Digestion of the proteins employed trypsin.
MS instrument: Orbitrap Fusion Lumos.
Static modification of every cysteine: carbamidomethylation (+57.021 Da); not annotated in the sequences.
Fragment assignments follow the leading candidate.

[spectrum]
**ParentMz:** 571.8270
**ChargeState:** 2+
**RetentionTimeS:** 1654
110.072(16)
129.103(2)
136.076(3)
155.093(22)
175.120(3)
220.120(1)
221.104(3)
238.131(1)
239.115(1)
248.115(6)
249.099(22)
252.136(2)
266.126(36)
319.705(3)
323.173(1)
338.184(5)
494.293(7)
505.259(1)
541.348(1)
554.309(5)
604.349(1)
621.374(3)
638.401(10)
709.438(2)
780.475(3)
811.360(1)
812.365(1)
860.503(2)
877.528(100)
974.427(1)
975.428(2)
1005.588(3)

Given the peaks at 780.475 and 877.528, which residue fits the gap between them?
For a gap of 97.053, the match is proline (P), with residue mass 97.053.

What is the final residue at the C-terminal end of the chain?
Arginine, R.

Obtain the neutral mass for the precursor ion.
A neutral mass of 1141.639 Da follows from (m/z − 1.00728) × 2.

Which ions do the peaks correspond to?
y1 +R at 175.120 | y5 at 541.348 | y6 +P at 638.401 | y6²⁺ at 319.705 | y7 +A at 709.438 | y8 +A at 780.475 | y9 +P at 877.528 | y10 +Q at 1005.588 | b2 +HQ at 266.126 | b5 +PAA at 505.259 | y6-NH3 at 621.374 | y9-NH3 at 860.503 | b2-H2O at 248.115 | b2-NH3 at 249.099 | a2 at 238.131 | imm. H at 110.072

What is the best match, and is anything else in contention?
HQPAAPPAVVR (prob. 99%)

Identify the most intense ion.
The ion y9 accounts for m/z 877.528: the last 9 residues (PAAPPAVVR), charge 1+.

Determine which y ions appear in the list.
y1, y5, y6, y7, y8, y9 and y10.